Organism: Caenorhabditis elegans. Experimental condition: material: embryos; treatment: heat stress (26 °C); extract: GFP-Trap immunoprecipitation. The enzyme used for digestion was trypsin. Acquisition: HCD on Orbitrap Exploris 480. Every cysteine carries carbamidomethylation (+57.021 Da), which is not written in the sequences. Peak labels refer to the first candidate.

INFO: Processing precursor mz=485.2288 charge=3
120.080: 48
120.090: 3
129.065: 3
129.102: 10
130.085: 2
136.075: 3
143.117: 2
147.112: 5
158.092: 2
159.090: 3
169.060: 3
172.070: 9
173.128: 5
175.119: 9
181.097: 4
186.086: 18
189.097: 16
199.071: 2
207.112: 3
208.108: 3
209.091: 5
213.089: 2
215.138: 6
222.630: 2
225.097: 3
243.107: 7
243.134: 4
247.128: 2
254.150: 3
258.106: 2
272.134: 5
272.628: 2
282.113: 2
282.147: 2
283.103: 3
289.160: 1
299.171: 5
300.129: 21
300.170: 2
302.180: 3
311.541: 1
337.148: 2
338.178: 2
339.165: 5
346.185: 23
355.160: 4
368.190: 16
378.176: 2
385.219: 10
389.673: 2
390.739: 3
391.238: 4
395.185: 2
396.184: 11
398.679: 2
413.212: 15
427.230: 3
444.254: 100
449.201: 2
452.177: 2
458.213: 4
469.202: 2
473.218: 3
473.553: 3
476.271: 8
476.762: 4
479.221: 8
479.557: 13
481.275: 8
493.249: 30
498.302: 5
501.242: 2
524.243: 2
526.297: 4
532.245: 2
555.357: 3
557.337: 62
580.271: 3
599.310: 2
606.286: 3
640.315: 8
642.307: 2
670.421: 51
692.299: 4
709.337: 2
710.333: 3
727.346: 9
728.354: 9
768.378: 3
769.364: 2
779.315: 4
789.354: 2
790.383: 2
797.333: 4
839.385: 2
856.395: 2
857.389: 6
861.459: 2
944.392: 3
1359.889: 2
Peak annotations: y1+ +R at 175.119; y2+ +N at 289.160; y3+ +G at 346.185; y4+ +F at 493.249; y4++ at 247.128; y5+ +F at 640.315; y6+ +S at 727.346; y7+ +E at 856.395; b3+ +QPE at 355.160; y1-NH3+ at 158.092; y2-NH3+ at 272.134; y6-H2O+ at 709.337; y6-NH3+ at 710.333; b2-H2O+ at 208.108; b2-NH3+ at 209.091; b3-H2O+ at 337.148; b4-H2O+ at 452.177; b5-H2O+ at 580.271; b7-NH3+ at 797.333; b7-H2O++ at 398.679; b8-NH3+ at 944.392; prec-H2O+++ at 479.221; prec-NH3+++ at 479.557; imm F at 120.080
Putative peptide: QPEDKESFFGNR
Probability: 99%
Molecular formula: C63H92N18O22
Calculated mass: 1452.6634 Da
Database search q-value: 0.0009
Protein: PH domain-containing protein (pkhm-2, A0A8S4QCL7)
Position in protein: 664-675
Organism: Caenorhabditis elegans
Precursor neutral mass: 1452.665 Da
Stretches of unproven order: Q1-E3, D4-K5